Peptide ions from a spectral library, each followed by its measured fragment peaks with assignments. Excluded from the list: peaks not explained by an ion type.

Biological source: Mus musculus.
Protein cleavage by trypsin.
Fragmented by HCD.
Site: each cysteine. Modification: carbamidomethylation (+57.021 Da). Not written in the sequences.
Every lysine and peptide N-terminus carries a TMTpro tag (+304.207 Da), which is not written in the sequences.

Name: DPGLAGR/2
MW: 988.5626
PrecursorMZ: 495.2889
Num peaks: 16
155.081 1 PG internal
158.092 3 y1-NH3
175.119 6 y1
215.114 2 y2-NH3
268.165 1 PGL internal
286.151 2 y3-NH3
339.203 1 PGLA internal
420.241 42 b1
486.284 1 prec-H2O^2
553.309 2 y6-NH3
570.334 100 y6
574.316 3 b3
659.404 1 a4
687.400 4 b4
758.439 2 b5
815.462 2 b6
P(correct): 0.98

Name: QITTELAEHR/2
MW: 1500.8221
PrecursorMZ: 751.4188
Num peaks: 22
158.092 7 y1-NH3
175.119 76 y1
295.151 12 y2-NH3
305.214 11 whole tag
312.178 100 y2
405.278 7 a1
433.274 48 b1
518.364 7 a2
546.358 22 b2
625.341 28 y5
647.405 10 b3
742.417 25 prec-H2O^2
742.906 52 prec-NH3^2
748.454 9 b4
855.432 13 y7
877.496 32 b5
956.478 35 y8
990.579 19 b6
1061.616 27 b7
1069.563 43 y9
1190.660 65 b8
1327.714 18 b9
P(correct): 0.99